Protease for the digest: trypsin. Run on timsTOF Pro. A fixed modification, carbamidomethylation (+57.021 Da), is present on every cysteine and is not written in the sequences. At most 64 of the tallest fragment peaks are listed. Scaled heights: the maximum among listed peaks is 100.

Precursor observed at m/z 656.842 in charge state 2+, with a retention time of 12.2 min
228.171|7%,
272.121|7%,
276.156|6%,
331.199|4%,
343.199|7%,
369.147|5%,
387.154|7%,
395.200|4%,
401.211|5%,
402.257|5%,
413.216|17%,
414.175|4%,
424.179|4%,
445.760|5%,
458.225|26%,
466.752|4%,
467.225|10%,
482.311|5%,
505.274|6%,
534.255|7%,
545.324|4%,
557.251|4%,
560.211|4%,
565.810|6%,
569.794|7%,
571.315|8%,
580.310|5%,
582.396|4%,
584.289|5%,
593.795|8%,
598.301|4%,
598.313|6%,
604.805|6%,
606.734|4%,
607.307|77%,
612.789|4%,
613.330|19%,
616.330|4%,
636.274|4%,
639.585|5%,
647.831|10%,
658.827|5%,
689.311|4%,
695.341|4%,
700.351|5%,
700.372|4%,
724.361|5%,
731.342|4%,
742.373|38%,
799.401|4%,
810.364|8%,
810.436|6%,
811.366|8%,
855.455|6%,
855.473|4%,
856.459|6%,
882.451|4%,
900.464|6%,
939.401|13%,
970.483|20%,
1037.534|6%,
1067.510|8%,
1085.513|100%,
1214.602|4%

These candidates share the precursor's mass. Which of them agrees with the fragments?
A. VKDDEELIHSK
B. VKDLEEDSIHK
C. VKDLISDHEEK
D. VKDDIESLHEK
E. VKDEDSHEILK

D
Match counts for b and y ions: 7 for A, 5 for B, 7 for C, 15 for D and 6 for E.

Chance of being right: 0.99
Explained peaks:
ion	m/z
b2	228.171
y2	276.156
b3	343.199
y3-H2O	395.200
y3	413.216
b4	458.225
internal ESLH	467.225
y9-H2O++	534.255
b5	571.315
y10-H2O++	598.301
y10++	607.307
y5	613.330
prec-H2O++	647.831
b6	700.351
y6-H2O	724.361
y6	742.373
y7	855.455
y7 isotope	856.459
b8-H2O	882.451
b8	900.464
y8	970.483
b9	1037.534
y9-H2O	1067.510
y9	1085.513